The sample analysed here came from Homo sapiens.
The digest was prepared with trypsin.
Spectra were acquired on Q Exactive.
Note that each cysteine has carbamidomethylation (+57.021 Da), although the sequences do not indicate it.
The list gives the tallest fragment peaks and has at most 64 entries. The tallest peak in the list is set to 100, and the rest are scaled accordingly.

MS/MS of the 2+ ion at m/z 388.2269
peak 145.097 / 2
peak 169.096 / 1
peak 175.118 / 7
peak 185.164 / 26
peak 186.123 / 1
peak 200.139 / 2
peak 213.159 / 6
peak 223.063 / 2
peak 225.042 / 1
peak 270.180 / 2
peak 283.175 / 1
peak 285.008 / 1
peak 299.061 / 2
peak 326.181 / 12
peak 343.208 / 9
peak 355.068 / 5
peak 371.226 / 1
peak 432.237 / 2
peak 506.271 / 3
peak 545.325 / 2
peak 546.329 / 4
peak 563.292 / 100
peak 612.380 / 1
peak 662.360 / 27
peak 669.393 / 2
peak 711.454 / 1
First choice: IVGYPAR
ID confidence: firm, 99%
Next best: -
Chemical formula: C36H58N10O9; Explained intensity: 87%; Protein: Exostosin-1 (EXT1, Q16394); Location: 589-595; Organism: Homo sapiens
Fragment matches: 563.292 y5 | 662.360 y6 | 185.164 a2 | 326.181 y3-NH3 | 343.208 y3 | 175.118 y1 | 213.159 b2 | 506.271 y4 | 270.180 b3 | 169.096 internal PA